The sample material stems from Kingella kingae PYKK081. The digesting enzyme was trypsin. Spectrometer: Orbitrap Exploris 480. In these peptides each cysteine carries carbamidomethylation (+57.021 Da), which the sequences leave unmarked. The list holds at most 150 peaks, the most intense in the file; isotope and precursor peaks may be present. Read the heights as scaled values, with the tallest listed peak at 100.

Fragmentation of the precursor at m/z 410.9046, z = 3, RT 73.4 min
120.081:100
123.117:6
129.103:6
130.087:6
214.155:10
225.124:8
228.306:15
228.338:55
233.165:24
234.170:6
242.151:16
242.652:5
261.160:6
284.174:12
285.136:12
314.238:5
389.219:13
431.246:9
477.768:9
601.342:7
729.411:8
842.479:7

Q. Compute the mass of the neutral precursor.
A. 1229.692 Da, i.e. (m/z − 1.00728) × 3.

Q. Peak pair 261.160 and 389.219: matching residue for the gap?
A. The step is 128.059; glutamine (Q) has residue mass 128.059 and matches it.

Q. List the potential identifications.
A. FLQLQAVFHK (very high)

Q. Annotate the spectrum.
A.
120.081: F immonium
129.103: y1-H2O
130.087: y1-NH3
214.155: internal LQ-CO
233.165: a2
234.170: a2 iso1
242.151: internal LQ
261.160: b2
284.174: y2
285.136: internal FH
389.219: b3
431.246: y3
601.342: y5
729.411: y6
842.479: y7